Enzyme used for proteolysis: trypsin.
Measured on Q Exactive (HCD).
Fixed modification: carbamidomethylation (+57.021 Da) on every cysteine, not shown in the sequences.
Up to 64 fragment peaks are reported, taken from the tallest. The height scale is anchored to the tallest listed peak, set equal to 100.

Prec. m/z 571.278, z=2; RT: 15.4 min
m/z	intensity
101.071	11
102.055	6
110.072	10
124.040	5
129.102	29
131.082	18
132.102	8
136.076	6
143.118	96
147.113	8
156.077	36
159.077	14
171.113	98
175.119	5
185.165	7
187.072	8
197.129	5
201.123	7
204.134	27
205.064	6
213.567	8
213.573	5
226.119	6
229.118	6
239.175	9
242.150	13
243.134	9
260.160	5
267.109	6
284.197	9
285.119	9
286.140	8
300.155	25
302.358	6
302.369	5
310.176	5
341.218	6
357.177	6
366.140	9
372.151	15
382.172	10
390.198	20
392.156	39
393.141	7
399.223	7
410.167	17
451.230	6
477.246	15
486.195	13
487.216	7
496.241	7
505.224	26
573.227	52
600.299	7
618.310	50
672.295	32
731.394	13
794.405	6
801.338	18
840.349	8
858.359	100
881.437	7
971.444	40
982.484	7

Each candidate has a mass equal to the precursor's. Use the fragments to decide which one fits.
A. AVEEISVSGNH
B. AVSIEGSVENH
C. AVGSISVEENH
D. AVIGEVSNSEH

Option D: AVIGEVSNSEH. Tally of matched b and y ions: 5 for A, 3 for B, 3 for C and 12 for D.

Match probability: 0.99
Ions assigned: 102.055 immonium E, 110.072 immonium H, 143.118 a2, 156.077 y1, 159.077 internal-GE-CO, 171.113 b2, 187.072 internal-GE, 201.123 internal-EV-CO, 229.118 internal-EV, 267.109 y2-H2O, 284.197 b3, 285.119 y2, 286.140 internal-GEV, 300.155 internal-IGE, 341.218 b4, 372.151 y3, 399.223 internal-VIGE, 486.195 y4, 573.227 y5, 672.295 y6, 801.338 y7, 840.349 y8-H2O, 858.359 y8, 971.444 y9